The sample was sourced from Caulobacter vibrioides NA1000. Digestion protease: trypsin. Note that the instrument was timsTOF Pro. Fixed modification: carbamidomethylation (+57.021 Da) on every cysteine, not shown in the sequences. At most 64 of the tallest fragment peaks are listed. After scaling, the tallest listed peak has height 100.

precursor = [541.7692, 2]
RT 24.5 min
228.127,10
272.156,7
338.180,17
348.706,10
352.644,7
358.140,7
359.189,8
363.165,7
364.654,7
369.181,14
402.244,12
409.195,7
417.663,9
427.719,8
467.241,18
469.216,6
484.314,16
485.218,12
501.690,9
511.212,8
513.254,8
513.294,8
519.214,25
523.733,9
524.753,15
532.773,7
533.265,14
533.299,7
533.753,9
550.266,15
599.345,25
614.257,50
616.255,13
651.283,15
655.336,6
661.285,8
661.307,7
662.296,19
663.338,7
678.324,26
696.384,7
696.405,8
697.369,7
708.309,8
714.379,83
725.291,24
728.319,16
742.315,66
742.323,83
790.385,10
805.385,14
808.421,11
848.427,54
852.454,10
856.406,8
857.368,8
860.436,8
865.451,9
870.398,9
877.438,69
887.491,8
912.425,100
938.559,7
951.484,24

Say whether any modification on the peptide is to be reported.
Yes, oxidation on M7.

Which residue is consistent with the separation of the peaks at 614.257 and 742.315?
The residue matching the gap of 128.058 is glutamine (Q), residue mass 128.059.

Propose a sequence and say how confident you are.
GLGLQEM(+15.99)YR
Confidence: high, 99%

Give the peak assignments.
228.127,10 unknown
272.156,7 unknown
338.180,17 y2
348.706,10 unknown
352.644,7 unknown
358.140,7 unknown
359.189,8 unknown
363.165,7 unknown
364.654,7 unknown
369.181,14 unknown
402.244,12 unknown
409.195,7 unknown
417.663,9 unknown
427.719,8 unknown
467.241,18 unknown
469.216,6 unknown
484.314,16 unknown
485.218,12 y3
501.690,9 unknown
511.212,8 unknown
513.254,8 y8^2
513.294,8 unknown
519.214,25 unknown
523.733,9 unknown
524.753,15 unknown
532.773,7 unknown
533.265,14 unknown
533.299,7 unknown
533.753,9 unknown
550.266,15 unknown
599.345,25 unknown
614.257,50 y4
616.255,13 unknown
651.283,15 unknown
655.336,6 unknown
661.285,8 unknown
661.307,7 unknown
662.296,19 unknown
663.338,7 unknown
678.324,26 unknown
696.384,7 unknown
696.405,8 unknown
697.369,7 unknown
708.309,8 unknown
714.379,83 unknown
725.291,24 y5-17
728.319,16 b7-17
742.315,66 y5
742.323,83 unknown
790.385,10 unknown
805.385,14 unknown
808.421,11 unknown
848.427,54 y7-64
852.454,10 unknown
856.406,8 unknown
857.368,8 unknown
860.436,8 unknown
865.451,9 unknown
870.398,9 unknown
877.438,69 unknown
887.491,8 unknown
912.425,100 y7
938.559,7 unknown
951.484,24 unknown

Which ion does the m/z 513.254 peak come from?
The signal at m/z 513.254 is annotated y8^2: the last 8 residues (LGLQEMYR), charge 2+.